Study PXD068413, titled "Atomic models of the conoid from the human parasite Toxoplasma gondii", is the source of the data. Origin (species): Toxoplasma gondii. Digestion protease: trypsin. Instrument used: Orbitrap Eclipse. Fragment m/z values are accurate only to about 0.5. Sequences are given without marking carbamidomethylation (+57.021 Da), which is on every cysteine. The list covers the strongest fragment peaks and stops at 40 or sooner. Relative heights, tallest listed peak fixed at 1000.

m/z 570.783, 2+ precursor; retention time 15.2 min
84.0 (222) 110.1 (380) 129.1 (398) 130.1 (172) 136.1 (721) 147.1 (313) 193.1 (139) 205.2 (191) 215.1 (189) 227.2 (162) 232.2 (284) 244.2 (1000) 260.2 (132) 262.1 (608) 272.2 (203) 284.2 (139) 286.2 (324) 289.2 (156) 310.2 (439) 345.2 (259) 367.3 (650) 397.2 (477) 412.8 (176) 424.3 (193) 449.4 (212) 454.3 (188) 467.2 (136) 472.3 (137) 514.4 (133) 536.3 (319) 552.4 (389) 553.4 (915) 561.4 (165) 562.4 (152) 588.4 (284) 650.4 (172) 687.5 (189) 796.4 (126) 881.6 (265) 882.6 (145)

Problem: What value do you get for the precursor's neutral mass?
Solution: It is 1139.551 Da, since (m/z − 1.00728) × 2 gives that value.

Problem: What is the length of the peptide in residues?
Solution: A total of 10 residues.

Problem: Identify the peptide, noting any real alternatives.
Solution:
* CVGHVLGENR (confidence 0.99)

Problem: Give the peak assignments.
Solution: 110.1 immonium H; 232.2 a2; 260.2 b2; 272.2 y2-NH3; 289.2 y2 or a3; 412.8 y7(2+); 454.3 b4; 553.4 b5; 588.4 y5; 687.5 y6; 881.6 y8; 882.6 y8 13C